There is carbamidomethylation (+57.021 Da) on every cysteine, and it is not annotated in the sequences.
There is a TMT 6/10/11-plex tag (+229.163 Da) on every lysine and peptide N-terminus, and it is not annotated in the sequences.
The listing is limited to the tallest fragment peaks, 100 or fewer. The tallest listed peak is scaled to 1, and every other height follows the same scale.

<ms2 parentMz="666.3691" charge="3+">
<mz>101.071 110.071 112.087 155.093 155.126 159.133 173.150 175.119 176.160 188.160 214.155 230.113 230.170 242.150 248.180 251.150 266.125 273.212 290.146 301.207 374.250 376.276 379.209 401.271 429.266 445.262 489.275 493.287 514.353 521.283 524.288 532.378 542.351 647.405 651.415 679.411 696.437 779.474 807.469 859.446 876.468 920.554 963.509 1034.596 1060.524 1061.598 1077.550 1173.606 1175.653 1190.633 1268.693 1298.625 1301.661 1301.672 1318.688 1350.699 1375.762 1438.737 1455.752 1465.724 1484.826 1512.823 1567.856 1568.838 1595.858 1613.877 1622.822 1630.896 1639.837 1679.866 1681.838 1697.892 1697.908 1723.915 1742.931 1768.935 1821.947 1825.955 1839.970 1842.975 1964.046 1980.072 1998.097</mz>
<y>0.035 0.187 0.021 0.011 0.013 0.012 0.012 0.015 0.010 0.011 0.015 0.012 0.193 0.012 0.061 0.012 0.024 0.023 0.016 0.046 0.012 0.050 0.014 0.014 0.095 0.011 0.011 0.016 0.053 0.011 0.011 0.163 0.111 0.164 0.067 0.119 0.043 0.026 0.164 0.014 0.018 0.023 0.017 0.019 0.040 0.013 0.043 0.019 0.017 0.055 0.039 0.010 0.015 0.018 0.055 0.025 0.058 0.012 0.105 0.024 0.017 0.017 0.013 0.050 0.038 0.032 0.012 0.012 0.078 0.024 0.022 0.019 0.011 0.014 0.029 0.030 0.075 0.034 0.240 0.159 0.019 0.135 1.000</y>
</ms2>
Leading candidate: AQLHQINSNDDRK (0.99)
Modified residues: only the fixed ones; Molecular formula: C78[13C]8H143N25[15N]2O27; Calculated mass: 1996.0856 Da; Precursor error: -0.1 ppm; Bond coverage: 11 of 12; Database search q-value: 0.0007; Protein match: Calcium-activated chloride channel regulator 2 (CLCA2, Q9UQC9); Species: Homo sapiens; Neutral mass: 1996.085 Da
Assignments: 230.17 [whole tag], 110.07 [H immonium], 647.41 [y3], 807.47 [b5], 532.38 [y2], 679.41 [b4], 542.35 [b3], 1455.75 [y10], 429.27 [b2], 651.42 [a4], 1318.69 [y9], 1190.63 [y8], 514.35 [a3], 1568.84 [y11], 376.28 [y1], 301.21 [b1], 1077.55 [y7], 1060.52 [y7-NH3], 101.07 [Q immonium], 779.47 [a5], 1350.70 [b10], 1465.72 [b11], 1679.87 [y12-NH3], 273.21 [a1], 920.55 [b6], 112.09 [R-NH3 immonium], 1173.61 [y8-NH3], 1034.60 [b7], 876.47 [y5], 963.51 [y6], 1301.66 [y9-NH3], 859.45 [y5-NH3], 379.21 [QLH internal], 401.27 [a2], 1438.74 [y10-NH3]

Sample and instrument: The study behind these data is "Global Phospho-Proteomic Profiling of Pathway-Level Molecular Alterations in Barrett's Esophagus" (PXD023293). The origin of the sample is Homo sapiens. Peptides were generated by digestion with trypsin. The mass spectrometer was Q Exactive HF-X. Multiply charged fragments may be listed at their singly charged m/z, since the data were charge-deconvoluted.